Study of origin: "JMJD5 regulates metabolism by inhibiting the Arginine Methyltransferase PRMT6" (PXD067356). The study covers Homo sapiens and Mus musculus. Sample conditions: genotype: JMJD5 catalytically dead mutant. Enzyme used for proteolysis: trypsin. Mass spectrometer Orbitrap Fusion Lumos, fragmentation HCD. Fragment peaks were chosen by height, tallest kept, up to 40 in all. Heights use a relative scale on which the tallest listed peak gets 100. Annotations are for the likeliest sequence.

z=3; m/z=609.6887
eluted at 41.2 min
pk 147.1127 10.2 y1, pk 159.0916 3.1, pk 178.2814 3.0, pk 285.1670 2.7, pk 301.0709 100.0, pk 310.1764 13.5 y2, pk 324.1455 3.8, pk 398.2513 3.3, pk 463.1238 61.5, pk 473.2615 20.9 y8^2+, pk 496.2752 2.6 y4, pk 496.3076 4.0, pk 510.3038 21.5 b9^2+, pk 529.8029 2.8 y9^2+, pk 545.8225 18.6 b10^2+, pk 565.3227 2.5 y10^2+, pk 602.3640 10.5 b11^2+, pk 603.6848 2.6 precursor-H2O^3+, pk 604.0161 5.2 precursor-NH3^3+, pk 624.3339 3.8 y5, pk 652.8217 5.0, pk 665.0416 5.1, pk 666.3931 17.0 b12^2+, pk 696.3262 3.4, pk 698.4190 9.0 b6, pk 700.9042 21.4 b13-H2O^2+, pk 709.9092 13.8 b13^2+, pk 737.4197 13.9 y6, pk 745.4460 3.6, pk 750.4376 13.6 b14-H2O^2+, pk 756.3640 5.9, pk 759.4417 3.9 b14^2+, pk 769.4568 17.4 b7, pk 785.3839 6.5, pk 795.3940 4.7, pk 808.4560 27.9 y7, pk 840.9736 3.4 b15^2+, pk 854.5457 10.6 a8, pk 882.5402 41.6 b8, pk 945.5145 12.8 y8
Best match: LRVTVEALHALQSVYK
ID confidence: very high, 99%
PTMs: none | Elemental formula: C83H139N23O23 | Calculated monoisotopic mass: 1826.0414 Da | Explained intensity: 60% | Organism: Homo sapiens | Neutral mass: 1826.044 Da